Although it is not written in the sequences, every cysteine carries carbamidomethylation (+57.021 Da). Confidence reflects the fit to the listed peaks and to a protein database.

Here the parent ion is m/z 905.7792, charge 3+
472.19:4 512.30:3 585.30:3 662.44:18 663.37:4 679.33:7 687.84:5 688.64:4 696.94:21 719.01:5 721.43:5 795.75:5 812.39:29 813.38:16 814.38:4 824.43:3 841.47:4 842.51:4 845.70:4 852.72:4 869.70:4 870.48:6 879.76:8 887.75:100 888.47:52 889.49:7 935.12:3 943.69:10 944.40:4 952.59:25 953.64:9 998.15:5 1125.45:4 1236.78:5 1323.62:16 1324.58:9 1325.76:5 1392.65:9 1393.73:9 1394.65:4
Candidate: no peptide assigned
Measured neutral mass: 2714.316 Da

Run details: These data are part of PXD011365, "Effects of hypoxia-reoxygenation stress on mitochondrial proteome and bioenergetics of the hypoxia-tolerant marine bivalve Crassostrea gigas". Organism(s): Magallana gigas. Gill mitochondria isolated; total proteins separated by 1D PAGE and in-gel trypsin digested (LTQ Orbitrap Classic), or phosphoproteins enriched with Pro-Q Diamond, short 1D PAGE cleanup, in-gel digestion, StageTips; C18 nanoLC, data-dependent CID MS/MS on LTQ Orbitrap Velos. Sample details: material: gill mitochondria; extract: phosphoprotein-enriched mitochondrial proteins. Protein digestion was performed with trypsin. Fragmentation method: CID. Fragments were measured at unit resolution, so match them within 0.5 m/z.